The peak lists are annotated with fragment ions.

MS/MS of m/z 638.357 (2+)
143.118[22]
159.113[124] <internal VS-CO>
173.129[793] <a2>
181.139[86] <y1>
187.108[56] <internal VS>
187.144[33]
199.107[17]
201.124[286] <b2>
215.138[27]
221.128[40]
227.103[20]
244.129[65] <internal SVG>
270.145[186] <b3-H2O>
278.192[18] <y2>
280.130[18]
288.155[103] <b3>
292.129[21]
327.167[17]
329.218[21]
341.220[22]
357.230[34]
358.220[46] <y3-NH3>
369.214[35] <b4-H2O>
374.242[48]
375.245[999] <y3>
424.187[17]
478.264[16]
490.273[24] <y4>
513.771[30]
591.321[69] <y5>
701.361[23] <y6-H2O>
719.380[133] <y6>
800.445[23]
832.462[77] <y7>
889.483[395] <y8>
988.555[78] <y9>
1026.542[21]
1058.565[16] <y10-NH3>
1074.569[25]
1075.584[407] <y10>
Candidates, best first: {"TVSVGLQTDPPR[+6.0201]": 0.99}
Mods: a heavy SILAC label on R12
Molecular formula: C48[13C]6H92N16O19
Calculated monoisotopic mass: 1274.6926 Da
Share of listed intensity explained: 89%
Observed mass: 1274.699 Da
Residues whose order the peaks leave open: T1-V2

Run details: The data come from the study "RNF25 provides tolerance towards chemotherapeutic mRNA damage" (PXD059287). Species sampled: Homo sapiens. The study asks how cells tolerate RNA damage caused by the chemotherapeutic nucleoside analogue azacytidine, and identifies RNF25 as a resistance factor and GCN1/GCN2 as mediators of the integrated stress response. Triple-SILAC-labelled HAP1 cells of different genotypes (control AAVS, RNF25, GCN1 or GCN2 knockout) were treated with cytidine or azacytidine for 4 hours. Labels were pooled, and ubiquitylome (diGly) and phosphoproteome enrichments were analysed. The sample: strain: HAP1; material: cells; dose: 5 µM; time: 4 hours; extract: diGly (ubiquitin remnant) peptide enrichment. Digestion protease: trypsin. Spectra were acquired by HCD fragmentation; the instrument was Q Exactive Plus.